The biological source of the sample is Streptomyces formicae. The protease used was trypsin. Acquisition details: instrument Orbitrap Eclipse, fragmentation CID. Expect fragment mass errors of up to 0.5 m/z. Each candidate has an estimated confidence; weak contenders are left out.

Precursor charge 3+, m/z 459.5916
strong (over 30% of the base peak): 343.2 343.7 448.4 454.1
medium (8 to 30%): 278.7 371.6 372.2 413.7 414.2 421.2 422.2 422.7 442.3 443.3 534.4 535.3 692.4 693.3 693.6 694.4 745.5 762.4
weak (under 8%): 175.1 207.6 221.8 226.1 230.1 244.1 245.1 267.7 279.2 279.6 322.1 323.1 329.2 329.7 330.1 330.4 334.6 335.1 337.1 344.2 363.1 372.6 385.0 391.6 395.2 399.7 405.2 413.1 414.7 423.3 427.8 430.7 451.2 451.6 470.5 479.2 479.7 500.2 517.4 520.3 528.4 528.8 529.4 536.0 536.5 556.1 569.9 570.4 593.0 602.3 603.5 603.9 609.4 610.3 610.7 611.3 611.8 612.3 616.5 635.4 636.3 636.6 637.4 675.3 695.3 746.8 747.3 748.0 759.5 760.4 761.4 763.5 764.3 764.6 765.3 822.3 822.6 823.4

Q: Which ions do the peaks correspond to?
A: 175.1 = y(1)+, 278.7 = b(2)++, 322.1 = y(2)+, 343.2 = b(3)++, 372.2 = b(4)++, 413.7 = b(5)-NH3++ or b(5)-H2O++, 414.2 = a(1)+, 421.2 = y(3)+, 422.7 = b(5)++, 442.3 = b(1)+, 534.4 = y(4)+, 635.4 = y(5)+, 692.4 = y(6)+

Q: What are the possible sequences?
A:
  [TMTpro]-HNEGTLVFR: firm